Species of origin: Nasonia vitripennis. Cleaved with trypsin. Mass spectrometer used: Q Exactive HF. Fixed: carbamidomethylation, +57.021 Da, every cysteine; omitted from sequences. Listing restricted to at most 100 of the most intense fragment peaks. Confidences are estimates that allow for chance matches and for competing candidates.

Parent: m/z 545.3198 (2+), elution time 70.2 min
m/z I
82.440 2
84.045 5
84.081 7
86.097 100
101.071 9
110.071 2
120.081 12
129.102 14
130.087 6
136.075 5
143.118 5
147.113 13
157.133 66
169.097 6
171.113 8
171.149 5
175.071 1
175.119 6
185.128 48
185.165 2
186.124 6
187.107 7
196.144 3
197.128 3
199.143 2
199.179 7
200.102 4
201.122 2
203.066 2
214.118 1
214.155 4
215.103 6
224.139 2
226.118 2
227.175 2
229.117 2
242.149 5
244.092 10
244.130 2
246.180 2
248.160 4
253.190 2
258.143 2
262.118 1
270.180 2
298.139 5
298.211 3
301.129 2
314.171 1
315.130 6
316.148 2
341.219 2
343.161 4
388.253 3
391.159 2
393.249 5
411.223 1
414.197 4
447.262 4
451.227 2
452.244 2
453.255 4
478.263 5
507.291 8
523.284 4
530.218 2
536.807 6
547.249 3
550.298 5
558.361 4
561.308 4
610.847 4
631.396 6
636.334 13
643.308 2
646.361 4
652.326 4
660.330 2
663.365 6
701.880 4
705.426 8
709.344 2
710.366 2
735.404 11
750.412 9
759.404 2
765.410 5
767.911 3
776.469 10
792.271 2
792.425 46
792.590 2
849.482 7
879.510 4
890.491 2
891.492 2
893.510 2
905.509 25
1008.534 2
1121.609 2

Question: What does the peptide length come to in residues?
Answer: The peptide is 10 residues long.

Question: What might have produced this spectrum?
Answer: ALLGVENFVK
Assignment confidence: high

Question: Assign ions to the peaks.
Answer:
84.045 imm(E-H2O)
84.081 imm(K-NH3)
86.097 imm(L/I)
120.081 imm(F)
129.102 y1-H2O
130.087 y1-NH3
143.118 int LG-CO
147.113 y1
157.133 a2
171.113 int LG
185.128 b2
199.179 int LL-CO
201.122 int VE-CO
227.175 int LL
229.117 int VE
244.092 int EN
246.180 y2
262.118 int NF
270.180 int LGV
298.211 b3
391.159 int ENF
393.249 y3
453.255 y8²⁺
507.291 y4
536.807 p-NH3²⁺
636.334 y5
735.404 y6
792.425 y7
905.509 y8
Probable co-eluting peptide: VDQAVLDKLEAGFTK (3+), giving b2 215.103, y2 248.160, b3 343.161, b4 414.197, y5 523.284, y6 652.326, y7 765.410, y8 893.510, y9 1008.534